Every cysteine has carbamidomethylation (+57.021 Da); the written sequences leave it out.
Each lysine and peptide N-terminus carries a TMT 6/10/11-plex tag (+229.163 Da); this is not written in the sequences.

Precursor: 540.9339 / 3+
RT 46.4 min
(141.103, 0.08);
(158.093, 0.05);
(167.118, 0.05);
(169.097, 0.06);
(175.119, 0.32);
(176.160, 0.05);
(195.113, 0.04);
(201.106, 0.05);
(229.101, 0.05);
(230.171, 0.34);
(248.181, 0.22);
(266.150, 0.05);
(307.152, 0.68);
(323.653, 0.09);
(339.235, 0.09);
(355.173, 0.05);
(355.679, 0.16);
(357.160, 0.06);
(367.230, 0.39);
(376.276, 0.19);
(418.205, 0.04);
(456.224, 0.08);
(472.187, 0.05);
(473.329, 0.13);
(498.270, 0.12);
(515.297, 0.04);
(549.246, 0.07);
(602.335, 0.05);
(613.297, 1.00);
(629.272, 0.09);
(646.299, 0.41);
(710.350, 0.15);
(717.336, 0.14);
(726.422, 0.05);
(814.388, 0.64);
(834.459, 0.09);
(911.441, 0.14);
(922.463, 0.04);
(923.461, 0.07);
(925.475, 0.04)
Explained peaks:
175.119  y1
418.205  y3
549.246  y4
646.299  y5
323.653  y5^2
717.336  y6
814.388  y7
911.441  y8
456.224  y8^2
367.230  b1
498.270  b2
613.297  b3
307.152  b3^2
710.350  b4
355.679  b4^2
158.093  y1-17
629.272  y5-17
339.235  a1
141.103  int PA-28
167.118  int PP-28
169.097  int PA
195.113  int PP
201.106  int PM-28
229.101  int PM
266.150  int PPA
357.160  int PMQ
472.187  int PMQD
230.171  cleaved tag
Match: HMDPPPAPMQDR 99%
Molecular formula: C66[13C]4H110N19[15N]O20S2 | Mass error: +2.9 ppm | Intensity explained: 84% | Bonds covered: 10 of 11 | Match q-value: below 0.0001

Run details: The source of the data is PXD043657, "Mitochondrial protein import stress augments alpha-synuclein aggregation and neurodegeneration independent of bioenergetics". Sampled organism(s): Mus musculus. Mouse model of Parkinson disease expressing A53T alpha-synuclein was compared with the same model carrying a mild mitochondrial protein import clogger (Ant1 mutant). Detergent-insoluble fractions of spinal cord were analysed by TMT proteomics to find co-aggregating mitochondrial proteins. Recorded for this sample: material: spinal cord, Triton X-100 insoluble fraction; extract: 0.5% Triton X-100 insoluble fraction. The protease here was trypsin. Run on Orbitrap Fusion Lumos.